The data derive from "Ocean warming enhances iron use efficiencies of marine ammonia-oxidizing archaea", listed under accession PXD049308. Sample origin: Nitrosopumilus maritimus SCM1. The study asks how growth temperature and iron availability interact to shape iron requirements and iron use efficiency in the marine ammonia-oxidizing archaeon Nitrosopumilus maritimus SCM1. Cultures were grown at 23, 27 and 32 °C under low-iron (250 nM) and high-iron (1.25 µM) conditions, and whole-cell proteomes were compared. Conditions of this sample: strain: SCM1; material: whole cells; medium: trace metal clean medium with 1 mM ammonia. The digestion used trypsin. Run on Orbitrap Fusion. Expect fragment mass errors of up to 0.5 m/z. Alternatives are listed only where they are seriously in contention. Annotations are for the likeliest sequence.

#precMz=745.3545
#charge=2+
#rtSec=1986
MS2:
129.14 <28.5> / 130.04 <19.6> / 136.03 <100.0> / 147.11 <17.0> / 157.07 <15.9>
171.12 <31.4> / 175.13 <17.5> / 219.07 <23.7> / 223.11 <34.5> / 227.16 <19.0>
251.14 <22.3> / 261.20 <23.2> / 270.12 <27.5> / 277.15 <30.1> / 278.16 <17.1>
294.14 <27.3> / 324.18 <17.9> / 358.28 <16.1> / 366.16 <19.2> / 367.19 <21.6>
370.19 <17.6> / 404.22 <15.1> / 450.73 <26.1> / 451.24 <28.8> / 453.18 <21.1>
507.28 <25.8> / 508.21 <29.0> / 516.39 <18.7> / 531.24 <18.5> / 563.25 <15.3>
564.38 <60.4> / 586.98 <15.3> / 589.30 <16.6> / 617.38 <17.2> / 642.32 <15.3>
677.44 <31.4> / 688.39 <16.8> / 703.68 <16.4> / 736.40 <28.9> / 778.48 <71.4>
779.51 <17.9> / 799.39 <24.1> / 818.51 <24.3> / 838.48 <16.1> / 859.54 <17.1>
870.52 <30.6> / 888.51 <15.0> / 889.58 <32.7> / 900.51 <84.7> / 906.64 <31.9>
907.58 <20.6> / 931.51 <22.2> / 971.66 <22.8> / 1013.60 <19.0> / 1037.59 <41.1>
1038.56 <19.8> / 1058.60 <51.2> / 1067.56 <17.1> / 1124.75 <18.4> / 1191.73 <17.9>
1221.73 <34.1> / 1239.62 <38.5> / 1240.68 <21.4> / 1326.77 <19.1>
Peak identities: 129.14 (y_1-H2O) | 147.11 (y_1) | 223.11 (a_2) | 251.14 (b_2) | 277.15 (y_2-NH3) | 294.14 (y_2) | 366.16 (b_3) | 453.18 (b_4) | 507.28 (y_4) | 564.38 (y_5) | 677.44 (y_6) | 736.40 (p-H2O²⁺) | 778.48 (y_7) | 779.51 (y_7 M+1) | 888.51 (y_8-H2O) | 906.64 (y_8) | 907.58 (y_8 M+1) | 1037.59 (y_9) | 1038.56 (y_9 M+1) | 1124.75 (y_10) | 1239.62 (y_11) | 1240.68 (y_11 M+1) | 1326.77 (y_12)
Plausible peptides:
  YSDSMQTLGNVFK [0.99]
Mods: none
Elemental formula: C65H100N16O22S
Theoretical neutral mass: 1488.6919 Da
Explained intensity: 39%
Bond coverage: 11 of 12
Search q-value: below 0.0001
From protein: Ion transport protein (Nmar_1005, A9A3G9)
Position in protein: 139-151
Species: Nitrosopumilus maritimus
Stretches of unproven order: N10-V11